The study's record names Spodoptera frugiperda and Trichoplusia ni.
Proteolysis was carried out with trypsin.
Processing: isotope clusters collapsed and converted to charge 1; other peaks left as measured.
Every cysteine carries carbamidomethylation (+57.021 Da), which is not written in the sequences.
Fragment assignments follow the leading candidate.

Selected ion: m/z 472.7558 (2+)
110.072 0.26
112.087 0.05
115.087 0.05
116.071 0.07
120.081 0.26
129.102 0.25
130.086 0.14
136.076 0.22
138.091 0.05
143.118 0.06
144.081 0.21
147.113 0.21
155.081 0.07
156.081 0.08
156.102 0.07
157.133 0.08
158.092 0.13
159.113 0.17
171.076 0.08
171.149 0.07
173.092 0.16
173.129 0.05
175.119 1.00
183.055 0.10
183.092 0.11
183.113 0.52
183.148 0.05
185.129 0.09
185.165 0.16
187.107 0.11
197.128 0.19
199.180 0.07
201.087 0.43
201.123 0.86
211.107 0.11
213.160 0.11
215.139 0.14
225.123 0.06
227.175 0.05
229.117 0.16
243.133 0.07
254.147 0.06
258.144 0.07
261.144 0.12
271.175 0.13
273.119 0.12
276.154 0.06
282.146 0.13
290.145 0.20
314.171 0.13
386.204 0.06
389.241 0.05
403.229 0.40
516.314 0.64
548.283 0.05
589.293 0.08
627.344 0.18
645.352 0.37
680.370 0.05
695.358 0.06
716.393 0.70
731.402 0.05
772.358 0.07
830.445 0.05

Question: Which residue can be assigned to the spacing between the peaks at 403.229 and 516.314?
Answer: Gap: 113.085 | Match: leucine or isoleucine (L/I) | Residue mass: 113.084

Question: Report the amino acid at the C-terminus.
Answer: Arginine (R).

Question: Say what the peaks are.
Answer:
y1	175.119
y2	290.145
y3	403.229
y4	516.314
y5	645.352
y6	716.393
b2	229.117
y1-NH3	158.092
y2-NH3	273.119
y3-NH3	386.204
y5-H2O	627.344
b2-H2O	211.107
b3-H2O	282.146
a2	201.123
int. AE-CO	173.092
int. LL-CO	199.180
int. AE	201.087
int. EL-CO	215.139
int. EL-H2O	225.123
int. LL	227.175
int. EL	243.133
int. AEL	314.171
imm(R-NH3)	112.087

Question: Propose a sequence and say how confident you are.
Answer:
- EVAELLDR (prob. 99%)

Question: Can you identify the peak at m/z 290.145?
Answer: The signal at m/z 290.145 is annotated y2: the last 2 residues (DR), charge 1+.

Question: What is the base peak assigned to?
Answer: Ion: y1. m/z: 175.119. Corresponds to the last residue (R), charge 1+.

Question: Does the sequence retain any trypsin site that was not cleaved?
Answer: Count: 0.